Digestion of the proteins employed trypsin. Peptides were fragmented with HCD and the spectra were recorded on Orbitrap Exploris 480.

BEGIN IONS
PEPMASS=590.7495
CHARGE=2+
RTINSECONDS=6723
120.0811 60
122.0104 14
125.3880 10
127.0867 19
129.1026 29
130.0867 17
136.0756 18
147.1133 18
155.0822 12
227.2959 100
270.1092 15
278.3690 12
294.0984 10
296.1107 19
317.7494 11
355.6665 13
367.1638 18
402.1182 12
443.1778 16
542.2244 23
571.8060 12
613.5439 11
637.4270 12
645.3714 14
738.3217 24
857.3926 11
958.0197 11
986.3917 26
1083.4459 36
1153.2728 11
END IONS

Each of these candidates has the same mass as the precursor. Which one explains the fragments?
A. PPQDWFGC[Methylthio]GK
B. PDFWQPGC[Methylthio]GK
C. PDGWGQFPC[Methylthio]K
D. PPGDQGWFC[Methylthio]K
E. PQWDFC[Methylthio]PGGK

Chosen: D (PPGDQGWFC[Methylthio]K).

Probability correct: 0.99
Peak labels: y_1 147.1133 | y_2 296.1107 | y_3 443.1778 | y_8 986.3917 | y_9 1083.4459 | y_9++ 542.2244 | b_4 367.1638 | b_7 738.3217 | y_1-H2O 129.1026 | y_1-NH3 130.0867 | int PG-CO 127.0867 | int PG 155.0822 | int PGD 270.1092 | imm F 120.0811